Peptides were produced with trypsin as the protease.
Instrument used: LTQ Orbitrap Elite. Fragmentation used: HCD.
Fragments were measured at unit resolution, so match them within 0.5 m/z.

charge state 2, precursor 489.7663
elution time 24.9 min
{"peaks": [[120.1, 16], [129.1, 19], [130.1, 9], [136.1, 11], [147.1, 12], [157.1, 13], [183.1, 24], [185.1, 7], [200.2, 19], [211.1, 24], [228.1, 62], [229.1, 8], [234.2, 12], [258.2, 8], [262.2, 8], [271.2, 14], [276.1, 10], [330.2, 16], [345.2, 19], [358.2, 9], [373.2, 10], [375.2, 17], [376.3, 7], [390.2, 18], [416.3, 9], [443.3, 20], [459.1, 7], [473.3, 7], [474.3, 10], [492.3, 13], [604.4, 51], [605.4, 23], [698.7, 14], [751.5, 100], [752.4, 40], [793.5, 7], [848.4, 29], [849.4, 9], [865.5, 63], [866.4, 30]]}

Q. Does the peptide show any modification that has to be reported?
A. The answer is no.

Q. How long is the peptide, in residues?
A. Number of residues: 8.

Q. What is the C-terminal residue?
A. Lysine, K.

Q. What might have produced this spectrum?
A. INFLTNEK - 0.99

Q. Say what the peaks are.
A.
- 147.1: y1 +K
- 276.1: y2 +E
- 390.2: y3 +N
- 604.4: y5 +LT
- 751.5: y6 +F
- 865.5: y7 +N
- 228.1: b2 +IN
- 375.2: b3 +F
- 129.1: y1-H2O
- 258.2: y2-H2O
- 373.2: y3-NH3
- 473.3: y4-H2O
- 848.4: y7-NH3
- 211.1: b2-NH3
- 358.2: b3-NH3
- 200.2: a2
- 120.1: imm. F
- 605.4: y5 M+1
- 752.4: y6 M+1
- 849.4: y7-NH3 M+1
- 866.4: y7 M+1

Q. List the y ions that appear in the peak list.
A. y1, y2, y3, y5, y6 and y7.